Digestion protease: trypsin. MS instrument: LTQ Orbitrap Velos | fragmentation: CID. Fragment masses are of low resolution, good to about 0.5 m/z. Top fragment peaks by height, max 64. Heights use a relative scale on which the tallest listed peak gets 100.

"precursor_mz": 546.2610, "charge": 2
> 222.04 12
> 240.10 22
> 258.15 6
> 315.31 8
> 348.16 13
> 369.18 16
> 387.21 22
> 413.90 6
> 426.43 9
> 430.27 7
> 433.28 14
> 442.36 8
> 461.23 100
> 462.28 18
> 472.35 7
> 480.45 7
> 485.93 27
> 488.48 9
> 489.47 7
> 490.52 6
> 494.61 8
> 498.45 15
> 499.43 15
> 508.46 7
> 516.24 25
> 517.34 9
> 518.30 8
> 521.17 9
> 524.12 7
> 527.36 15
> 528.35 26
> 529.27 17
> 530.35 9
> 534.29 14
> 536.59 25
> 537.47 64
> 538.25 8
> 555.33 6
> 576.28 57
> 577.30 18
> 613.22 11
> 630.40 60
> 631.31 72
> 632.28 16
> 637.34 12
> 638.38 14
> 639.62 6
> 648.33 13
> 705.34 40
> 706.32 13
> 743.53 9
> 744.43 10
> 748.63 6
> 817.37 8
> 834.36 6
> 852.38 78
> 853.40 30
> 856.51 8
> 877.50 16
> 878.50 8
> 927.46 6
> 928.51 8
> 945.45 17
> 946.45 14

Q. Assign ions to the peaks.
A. 461.23 is y3, 576.28 is y4, 705.34 is y5, 852.38 is y6, 240.10 is b2, 387.21 is b3, 516.24 is b4, 631.31 is b5, 817.37 is b6, 945.45 is b7, 258.15 is y2-17, 834.36 is y6-18, 222.04 is b2-18, 369.18 is b3-18, 613.22 is b5-18, 927.46 is b7-18, 928.51 is b7-17, 537.47 is precursor-18^2+, 462.28 is y3 M+1, 517.34 is b4 M+1, 577.30 is y4 M+1, 632.28 is b5 M+1, 706.32 is y5 M+1, 853.40 is y6 M+1

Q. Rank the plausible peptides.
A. (-17.03)-QKFEDWQK
Confidence: 0.99
Also possible: none

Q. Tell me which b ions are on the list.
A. b2, b3, b4, b5, b6 and b7.

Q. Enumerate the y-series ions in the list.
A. y3, y4, y5 and y6.